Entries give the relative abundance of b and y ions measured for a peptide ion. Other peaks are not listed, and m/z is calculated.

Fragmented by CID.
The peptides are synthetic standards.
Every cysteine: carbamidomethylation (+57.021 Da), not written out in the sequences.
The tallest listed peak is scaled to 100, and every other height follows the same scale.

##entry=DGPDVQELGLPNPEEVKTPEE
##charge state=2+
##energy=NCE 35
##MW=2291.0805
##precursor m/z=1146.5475
m/e	abundance	assignment
374.156	14	y3
475.203	9	y4
484.204	4	b5
603.298	22	y5
612.262	2	b6
702.367	12	y6
741.305	6	b7
831.409	6	y7
854.389	19	b8
904.949	3	y16²⁺
909.449	3	b17²⁺
911.411	10	b9
954.483	4	y17²⁺
960.452	4	y8
1008.500	6	b19²⁺
1024.495	60	b10
1057.505	31	y9
1060.523	10	y19²⁺
1073.021	13	b20²⁺
1089.034	16	y20²⁺
1121.547	4	b11
1171.548	2	y10
1235.590	13	b12
1268.600	100	y11
1381.685	11	y12
1438.706	37	y13
1461.686	4	b14
1551.790	12	y14
1590.728	8	b15
1680.833	6	y15
1689.797	17	b16
1808.891	4	y16
1817.892	6	b17
1918.939	13	b18
$$$$

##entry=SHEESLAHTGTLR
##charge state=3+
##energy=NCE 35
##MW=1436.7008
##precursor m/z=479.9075
m/e	abundance	assignment
195.129	2	y3²⁺
225.098	38	b2
342.693	14	y6²⁺
354.141	10	b3
378.212	7	y7²⁺
446.272	40	y4
496.725	12	b9²⁺
525.236	2	b10²⁺
542.791	17	y10²⁺
547.320	33	y5
607.312	100	y11²⁺
683.299	5	b6
684.379	10	y6
754.337	14	b7
755.416	10	y7
$$$$

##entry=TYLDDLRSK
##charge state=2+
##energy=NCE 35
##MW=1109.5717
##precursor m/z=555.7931
m/e	abundance	assignment
234.145	2	y2
265.118	43	b2
309.682	6	y5²⁺
367.196	1	y6²⁺
378.202	7	b3
390.246	13	y3
423.738	72	y7²⁺
482.740	6	b8²⁺
493.229	10	b4
503.330	38	y4
505.269	27	y8²⁺
608.256	8	b5
618.357	34	y5
733.384	60	y6
846.468	100	y7
877.441	7	b7
964.473	2	b8
1009.531	1	y8
$$$$

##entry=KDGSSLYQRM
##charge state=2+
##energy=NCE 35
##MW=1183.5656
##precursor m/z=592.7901
m/e	abundance	assignment
244.129	9	b2
301.151	2	b3
306.159	7	y2
388.183	2	b4
399.202	2	y6²⁺
434.218	15	y3
440.214	2	b8²⁺
442.718	2	y7²⁺
471.229	1	y8²⁺
475.215	2	b5
518.265	20	b9²⁺
597.281	26	y4
710.365	20	y5
751.362	8	b7
797.397	31	y6
879.421	5	b8
884.429	10	y7
941.451	74	y8
1056.478	100	y9
$$$$

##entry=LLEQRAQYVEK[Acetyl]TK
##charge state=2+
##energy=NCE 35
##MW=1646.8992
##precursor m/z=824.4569
m/e	abundance	assignment
248.160	8	y2
356.218	2	b3
418.266	45	y3
420.240	1	b7²⁺
484.277	3	b4
501.772	4	b8²⁺
547.309	42	y4
582.822	3	y9²⁺
615.828	2	b10²⁺
640.378	18	b5
646.377	99	y5
646.852	33	y10²⁺
700.880	6	b11²⁺
711.415	35	b6
751.404	9	b12²⁺
767.915	12	y12²⁺
809.440	27	y6
839.473	47	b7
937.499	9	y7
1002.537	42	b8
1008.536	26	y8
1101.605	100	b9
1164.637	6	y9
1230.648	96	b10
1292.696	3	y10
1400.753	60	b11
1421.738	5	y11
1501.801	26	b12
$$$$

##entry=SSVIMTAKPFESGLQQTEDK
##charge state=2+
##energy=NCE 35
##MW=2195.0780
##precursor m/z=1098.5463
m/e	abundance	assignment
387.224	2	b4
492.230	3	y4
518.264	2	b5
567.767	2	y10²⁺
619.312	2	b6
620.289	4	y5
639.824	1	b12²⁺
690.349	4	b7
748.347	3	y6
753.875	3	y13²⁺
789.394	2	y14²⁺
818.444	3	b8
839.918	3	y15²⁺
852.935	1	b16²⁺
861.431	3	y7
903.459	1	b17²⁺
905.438	6	y16²⁺
915.497	3	b9
918.453	7	y8
961.980	7	y17²⁺
1005.485	14	y9
1011.514	3	y18²⁺
1025.494	3	b19²⁺
1062.565	3	b10
1134.527	2	y10
1191.608	7	b11
1278.640	3	b12
1281.596	2	y11
1378.649	100	y12
1448.745	4	b14
1506.743	20	y13
1576.804	4	b15
1577.781	12	y14
1678.828	7	y15
1704.863	3	b16
1809.869	4	y16
1934.953	2	b18
$$$$